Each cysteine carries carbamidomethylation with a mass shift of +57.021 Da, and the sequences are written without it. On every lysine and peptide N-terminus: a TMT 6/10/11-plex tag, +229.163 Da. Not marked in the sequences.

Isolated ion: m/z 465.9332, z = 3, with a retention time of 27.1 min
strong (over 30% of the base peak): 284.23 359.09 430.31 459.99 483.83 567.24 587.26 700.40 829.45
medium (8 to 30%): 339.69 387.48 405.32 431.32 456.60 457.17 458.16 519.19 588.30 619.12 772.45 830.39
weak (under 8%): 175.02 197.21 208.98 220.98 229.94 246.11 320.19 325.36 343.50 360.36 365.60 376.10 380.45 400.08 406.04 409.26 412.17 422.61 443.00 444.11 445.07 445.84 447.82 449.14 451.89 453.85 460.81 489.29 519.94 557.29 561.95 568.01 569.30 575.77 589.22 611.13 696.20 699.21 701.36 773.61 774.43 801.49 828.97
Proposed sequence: VEELEHALAR (near certain)
PTMs: only the fixed ones; Error: +4.1 ppm; Matched intensity: 71%; Bonds covered: 7 of 9; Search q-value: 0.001; Source protein: 3-oxoacyl-[acyl-carrier-protein] synthase 1 (fabB, P0A953); Precursor neutral mass: 1394.778 Da; Order taken from the database: V1-E3
Ions assigned:
y1 +R	175.02
y2 +A	246.11
y3 +L	359.09
y5 +HA	567.24
y5(2+)	284.23
y6 +E	696.20
y7(2+) +L	405.32
b3 +VEE	587.26
b4 +L	700.40
b5 +E	829.45
b6(2+) +H	483.83
b7(2+) +A	519.19
b8(2+) +L	575.77
y6-H2O(2+)	339.69
y4 or a2	430.31
prec-H2O(3+)	459.99
b3 iso1	588.30
b4 iso1	701.36
b5 iso1	830.39

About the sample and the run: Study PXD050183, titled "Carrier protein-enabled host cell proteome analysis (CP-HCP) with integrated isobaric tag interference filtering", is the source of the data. The sample derives from Escherichia coli. Experimental condition: strain: DH5-alpha; material: cell lysate digest; medium: LB broth. Protein cleavage by trypsin. Run on Orbitrap Fusion, fragmented with CID. Fragment masses are of low resolution, good to about 0.5 m/z.